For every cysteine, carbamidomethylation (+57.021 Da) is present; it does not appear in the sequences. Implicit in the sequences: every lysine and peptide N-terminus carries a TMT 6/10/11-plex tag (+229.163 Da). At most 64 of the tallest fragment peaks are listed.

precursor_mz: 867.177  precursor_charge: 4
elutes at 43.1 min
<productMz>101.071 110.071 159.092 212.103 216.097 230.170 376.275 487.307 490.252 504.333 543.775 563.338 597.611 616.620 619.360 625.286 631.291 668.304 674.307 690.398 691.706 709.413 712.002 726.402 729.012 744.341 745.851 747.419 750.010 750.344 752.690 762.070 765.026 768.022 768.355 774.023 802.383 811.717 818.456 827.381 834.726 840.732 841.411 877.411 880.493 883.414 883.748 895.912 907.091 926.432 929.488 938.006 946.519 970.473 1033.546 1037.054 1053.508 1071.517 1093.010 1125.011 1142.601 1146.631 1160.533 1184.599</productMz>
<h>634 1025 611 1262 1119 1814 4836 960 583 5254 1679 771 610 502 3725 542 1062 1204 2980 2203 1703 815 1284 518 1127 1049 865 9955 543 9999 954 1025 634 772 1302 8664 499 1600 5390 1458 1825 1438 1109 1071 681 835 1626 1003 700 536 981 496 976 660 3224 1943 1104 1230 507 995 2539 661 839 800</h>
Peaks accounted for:
mz,ion
376.275,y1 +K
504.333,y2 +Q
619.360,y3 +D
690.398,y4 +A
747.419,y5 +G
818.456,y6 +A
946.519,y7 +Q
1033.546,y8 +S
1146.631,y9 +L
490.252,b2 +ME
543.775,b7++
745.851,b10++ +M(+15.99)WA
827.381,b11++ +Y
895.912,b12++ +H
597.611,b12+++
631.291,b13+++ +T
674.307,b14+++ +E
712.002,b15+++ +L
1125.011,b16++ +D
750.344,b16+++
1160.533,b17++ +A
774.023,b17+++
811.717,b18+++ +L
840.732,b19+++ +S
883.414,b20+++ +Q
907.091,b21+++ +A
487.307,y2-NH3
929.488,y7-NH3
216.097,internal SQ
101.071,immonium Q
110.071,immonium H
159.092,immonium W
230.170,tag ion
883.748,b20+++ isotope
Best match: MEPLRDDM(+15.99)WAYHTELDALSQAGADQK (98%)
Molecular formula: C144[13C]8H235N37[15N]2O49S2
Monoisotopic mass: 3464.6746 Da
Matched intensity: 73%
Neutral mass: 3464.679 Da

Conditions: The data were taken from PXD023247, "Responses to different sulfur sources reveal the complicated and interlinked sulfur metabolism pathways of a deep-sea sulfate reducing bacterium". The material is from Oceanidesulfovibrio marinus. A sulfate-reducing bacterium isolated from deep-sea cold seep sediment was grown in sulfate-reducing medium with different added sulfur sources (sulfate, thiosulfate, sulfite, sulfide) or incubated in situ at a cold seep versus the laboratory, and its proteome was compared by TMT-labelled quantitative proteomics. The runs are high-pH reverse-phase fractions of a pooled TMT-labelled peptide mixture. The proteins were cleaved with trypsin. Fragmentation was carried out by HCD, with Q Exactive Plus as the instrument.